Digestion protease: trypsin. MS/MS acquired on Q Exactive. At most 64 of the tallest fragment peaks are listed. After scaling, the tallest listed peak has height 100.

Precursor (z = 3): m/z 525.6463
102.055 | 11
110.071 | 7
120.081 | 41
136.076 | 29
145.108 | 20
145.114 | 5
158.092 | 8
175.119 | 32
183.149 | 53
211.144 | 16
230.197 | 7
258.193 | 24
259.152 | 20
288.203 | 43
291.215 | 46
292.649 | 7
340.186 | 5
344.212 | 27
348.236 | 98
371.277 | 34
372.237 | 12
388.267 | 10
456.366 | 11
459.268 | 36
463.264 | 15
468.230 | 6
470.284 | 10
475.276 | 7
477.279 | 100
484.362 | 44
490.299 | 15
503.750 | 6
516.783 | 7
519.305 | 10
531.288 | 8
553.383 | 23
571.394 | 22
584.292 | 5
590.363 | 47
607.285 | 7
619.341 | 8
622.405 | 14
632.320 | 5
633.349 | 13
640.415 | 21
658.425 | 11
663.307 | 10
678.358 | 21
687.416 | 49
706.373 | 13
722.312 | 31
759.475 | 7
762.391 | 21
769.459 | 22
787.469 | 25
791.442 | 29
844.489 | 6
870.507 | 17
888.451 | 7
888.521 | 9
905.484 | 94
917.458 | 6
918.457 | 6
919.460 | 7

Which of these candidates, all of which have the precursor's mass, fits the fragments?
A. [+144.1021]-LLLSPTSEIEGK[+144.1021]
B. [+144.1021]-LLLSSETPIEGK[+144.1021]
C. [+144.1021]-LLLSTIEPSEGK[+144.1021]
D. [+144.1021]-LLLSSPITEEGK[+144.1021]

B. Matching the b and y ions to the spectrum gives 8 for A, 13 for B, 7 for C and 8 for D.

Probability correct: 0.99
Assigned peaks: {"291.215": "y1", "348.236": "y2", "477.279": "y3", "590.363": "y4", "687.416": "y5", "344.212": "y5++", "258.193": "b1", "371.277": "b2", "484.362": "b3", "571.394": "b4", "658.425": "b5", "787.469": "b6", "888.521": "b7", "459.268": "y3-H2O", "553.383": "b4-H2O", "640.415": "b5-H2O", "769.459": "b6-H2O", "870.507": "b7-H2O", "230.197": "a1", "456.366": "a3", "759.475": "a6", "183.149": "int. PI-CO", "211.144": "int. PI", "340.186": "int. PIE", "102.055": "E immonium", "145.108": "tag ion"}